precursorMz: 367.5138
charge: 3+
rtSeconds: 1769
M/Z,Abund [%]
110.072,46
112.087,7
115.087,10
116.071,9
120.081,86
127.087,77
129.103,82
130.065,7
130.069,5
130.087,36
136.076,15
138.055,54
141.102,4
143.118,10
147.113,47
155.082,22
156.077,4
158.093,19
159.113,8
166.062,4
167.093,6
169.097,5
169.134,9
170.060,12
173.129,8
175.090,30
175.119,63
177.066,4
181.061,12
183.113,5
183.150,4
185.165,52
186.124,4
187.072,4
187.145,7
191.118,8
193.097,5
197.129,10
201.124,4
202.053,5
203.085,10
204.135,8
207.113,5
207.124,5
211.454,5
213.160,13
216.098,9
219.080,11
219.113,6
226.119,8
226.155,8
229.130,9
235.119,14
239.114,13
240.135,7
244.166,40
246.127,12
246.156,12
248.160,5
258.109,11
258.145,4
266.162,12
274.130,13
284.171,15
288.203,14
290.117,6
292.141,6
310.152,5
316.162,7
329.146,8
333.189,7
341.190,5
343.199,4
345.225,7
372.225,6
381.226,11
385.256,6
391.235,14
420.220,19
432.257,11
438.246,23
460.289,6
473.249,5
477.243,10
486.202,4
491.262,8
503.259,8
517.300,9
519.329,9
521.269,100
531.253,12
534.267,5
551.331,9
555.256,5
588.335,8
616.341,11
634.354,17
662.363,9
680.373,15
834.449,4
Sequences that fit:
#1 AM[Oxidation]AMELGPHK: fairly confident, 85%
#2 AMAM[Oxidation]ELGPHK: doubtful, 10%
Positional isomers that this scan does not fully resolve.
Mods: oxidation on M2; Chemical formula: C46H77N13O14S2; Precursor mass error: +3.7 ppm; Intensity explained: 25%; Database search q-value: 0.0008; Protein's organism: Mus musculus; Measured neutral mass: 1099.520 Da; Residues whose order the peaks leave open: A1-M2
Assignments, assuming the first: 110.072 (immonium H), 129.103 (y1-H2O), 130.087 (y1-NH3), 147.113 (y1), 155.082 (b2-CH4SO), 191.118 (y3++), 219.080 (b2), 226.119 (b3-CH4SO), 266.162 (y2-H2O), 284.171 (y2), 290.117 (b3), 381.226 (y3), 438.246 (y4), 486.202 (b5-CH4SO), 551.331 (y5), 662.363 (y6-H2O), 680.373 (y6)

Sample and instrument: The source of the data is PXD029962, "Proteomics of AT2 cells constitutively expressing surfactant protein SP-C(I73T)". This sample is of Mus musculus origin. Recorded for this sample: strain: C57BL/6J; material: isolated lung alveolar type 2 cells; genotype: Sftpc I73T knock-in with Emc3 deletion in AT2 cells (I73T/CreERT;Emc3 flox/flox). Peptides were generated by digestion with trypsin. The instrument in this experiment was Q Exactive HF; ions were fragmented by HCD.